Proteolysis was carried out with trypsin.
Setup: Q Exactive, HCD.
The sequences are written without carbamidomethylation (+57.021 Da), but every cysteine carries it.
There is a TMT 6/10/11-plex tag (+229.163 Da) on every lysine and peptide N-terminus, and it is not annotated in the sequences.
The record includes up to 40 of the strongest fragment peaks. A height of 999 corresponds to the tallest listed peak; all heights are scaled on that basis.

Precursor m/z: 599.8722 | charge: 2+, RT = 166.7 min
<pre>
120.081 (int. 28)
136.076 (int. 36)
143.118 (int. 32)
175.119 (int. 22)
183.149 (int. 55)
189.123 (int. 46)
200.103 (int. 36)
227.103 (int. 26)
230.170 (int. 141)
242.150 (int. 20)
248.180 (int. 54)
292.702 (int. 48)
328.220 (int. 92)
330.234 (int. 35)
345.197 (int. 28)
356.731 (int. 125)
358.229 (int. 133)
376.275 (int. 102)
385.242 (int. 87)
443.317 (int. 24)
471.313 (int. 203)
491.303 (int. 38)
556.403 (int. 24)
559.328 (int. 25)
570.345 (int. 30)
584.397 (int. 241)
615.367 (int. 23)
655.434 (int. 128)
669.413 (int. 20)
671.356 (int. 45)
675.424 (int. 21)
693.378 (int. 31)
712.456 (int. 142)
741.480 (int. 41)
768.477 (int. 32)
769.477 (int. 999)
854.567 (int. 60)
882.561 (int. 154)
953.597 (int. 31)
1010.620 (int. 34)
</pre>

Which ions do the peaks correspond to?
189.123 -> y2, 358.229 -> b1, 471.313 -> b2, 584.397 -> b3, 655.434 -> b4, 712.456 -> b5, 769.477 -> b6, 882.561 -> b7, 953.597 -> b8, 1010.620 -> b9, 330.234 -> a1, 443.317 -> a2, 556.403 -> a3, 741.480 -> a6, 854.567 -> a7, 200.103 -> int AGA, 242.150 -> int LAG, 230.170 -> cleaved tag

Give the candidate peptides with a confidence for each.
QLLAGGIAGAV (0.99)

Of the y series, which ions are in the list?
y2.

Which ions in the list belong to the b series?
b1, b2, b3, b4, b5, b6, b7, b8 and b9.